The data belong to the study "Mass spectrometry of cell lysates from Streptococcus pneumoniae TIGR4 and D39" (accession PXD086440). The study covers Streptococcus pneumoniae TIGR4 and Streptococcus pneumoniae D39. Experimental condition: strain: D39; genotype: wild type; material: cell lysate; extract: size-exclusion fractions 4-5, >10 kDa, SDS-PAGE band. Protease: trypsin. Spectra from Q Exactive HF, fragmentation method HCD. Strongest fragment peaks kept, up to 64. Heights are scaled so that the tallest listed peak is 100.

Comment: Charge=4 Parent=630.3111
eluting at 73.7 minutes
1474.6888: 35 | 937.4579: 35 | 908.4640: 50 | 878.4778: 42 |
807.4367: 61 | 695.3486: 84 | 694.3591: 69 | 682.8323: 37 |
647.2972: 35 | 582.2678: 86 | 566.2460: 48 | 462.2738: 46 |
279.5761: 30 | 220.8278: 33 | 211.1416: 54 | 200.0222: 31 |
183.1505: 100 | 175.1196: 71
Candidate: EGLYHIVNVEANDDAALKEFDR [probable, 90%]
PTMs: none
Chemical formula: C110H168N30O38
Matched intensity: 62%
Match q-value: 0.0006
Observed mass: 2517.215 Da
Residues the ladder does not order: E1-E10, N12-A15, E19-D21
What each peak is:
y1 +R	175.1196
y4 +EFD	566.2460
y5 +K	694.3591
y6 +L	807.4367
y7 +A	878.4778
y11++	647.2972
y12++ +A	682.8323
b5-H2O	582.2678
b6-H2O	695.3486
b8-H2O	908.4640